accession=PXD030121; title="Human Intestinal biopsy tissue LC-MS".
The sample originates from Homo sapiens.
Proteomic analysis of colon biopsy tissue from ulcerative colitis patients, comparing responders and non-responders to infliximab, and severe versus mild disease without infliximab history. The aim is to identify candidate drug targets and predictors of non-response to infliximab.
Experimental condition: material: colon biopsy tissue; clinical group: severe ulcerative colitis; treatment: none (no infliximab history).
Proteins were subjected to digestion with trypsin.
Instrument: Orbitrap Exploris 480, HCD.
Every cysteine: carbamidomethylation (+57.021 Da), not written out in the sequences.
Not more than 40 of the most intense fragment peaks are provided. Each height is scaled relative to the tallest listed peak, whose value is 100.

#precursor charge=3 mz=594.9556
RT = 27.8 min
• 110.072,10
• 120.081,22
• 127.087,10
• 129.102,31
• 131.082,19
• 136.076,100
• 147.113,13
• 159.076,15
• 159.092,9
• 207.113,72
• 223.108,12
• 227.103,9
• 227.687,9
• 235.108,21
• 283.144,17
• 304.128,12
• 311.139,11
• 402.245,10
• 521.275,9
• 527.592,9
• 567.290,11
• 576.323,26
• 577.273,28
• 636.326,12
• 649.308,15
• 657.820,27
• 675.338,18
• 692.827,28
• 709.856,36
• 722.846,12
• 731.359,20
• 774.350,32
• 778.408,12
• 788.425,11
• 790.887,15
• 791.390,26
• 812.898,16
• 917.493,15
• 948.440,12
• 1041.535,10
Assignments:
H immonium: 110.07
F immonium: 120.08
y1-H2O: 129.10
a2: 131.08
Y immonium: 136.08
y1: 147.11
b2: 159.08
b3-H2O: 304.13
y8++: 521.28
y10-NH3++: 649.31
y10++: 657.82
y11-NH3++: 722.85
y11++: 731.36
y12++: 812.90
y8: 1041.54
Match: ASYFICHDQETIK[+43.0058]K
Probability: 0.35
Alternatives: none